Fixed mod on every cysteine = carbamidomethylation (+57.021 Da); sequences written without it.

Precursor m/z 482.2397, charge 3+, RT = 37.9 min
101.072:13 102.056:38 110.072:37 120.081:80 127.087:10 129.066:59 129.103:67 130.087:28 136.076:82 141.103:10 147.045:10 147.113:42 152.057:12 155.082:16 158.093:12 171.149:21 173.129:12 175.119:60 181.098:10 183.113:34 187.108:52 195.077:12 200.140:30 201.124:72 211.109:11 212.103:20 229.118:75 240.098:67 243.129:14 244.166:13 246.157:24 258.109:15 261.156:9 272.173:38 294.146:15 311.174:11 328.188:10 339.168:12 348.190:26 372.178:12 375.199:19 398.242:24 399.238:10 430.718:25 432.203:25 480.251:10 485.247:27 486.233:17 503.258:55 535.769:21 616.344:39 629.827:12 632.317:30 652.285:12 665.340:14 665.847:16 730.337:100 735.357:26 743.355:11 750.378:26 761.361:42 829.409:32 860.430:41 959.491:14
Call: EQVEVVEFHSNK (99%)
Mods: none
Theoretical neutral mass: 1443.6994 Da
Mass error: -1.5 ppm
Explained intensity: 38%
Bond coverage: 9 of 11
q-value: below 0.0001
Protein's organism: Homo sapiens
Order taken from the database: E1-Q2, V3-E4
Fragment assignments: 101.07 imm. Q, 102.06 a1, 110.07 imm. H, 120.08 imm. F, 129.10 y1-H2O, 130.09 y1-NH3, 147.11 y1, 240.10 b2-H2O, 243.13 y4^2, 258.11 b2, 261.16 y2, 328.19 internal VEV, 339.17 b3-H2O, 348.19 y3, 372.18 y6-H2O^2, 430.72 y7^2, 480.25 y8^2, 485.25 y4, 535.77 y9-H2O^2, 632.32 y5, 743.36 y6-H2O, 761.36 y6, 860.43 y7, 959.49 y8
Likely interfering peptide: RLEESDVLQEAR (3+), giving 175.12 y1, 246.16 y2, 375.20 y3, 399.24 b3, 503.26 y4, 616.34 y5, 730.34 b6, 829.41 b7

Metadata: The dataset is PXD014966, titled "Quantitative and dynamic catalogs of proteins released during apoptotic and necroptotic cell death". Organism of origin: Homo sapiens. Recorded for this sample: treatment: vehicle (DMSO); time: 7 h; method: label-free. Enzyme used for proteolysis: trypsin. Fragmentation mode: HCD.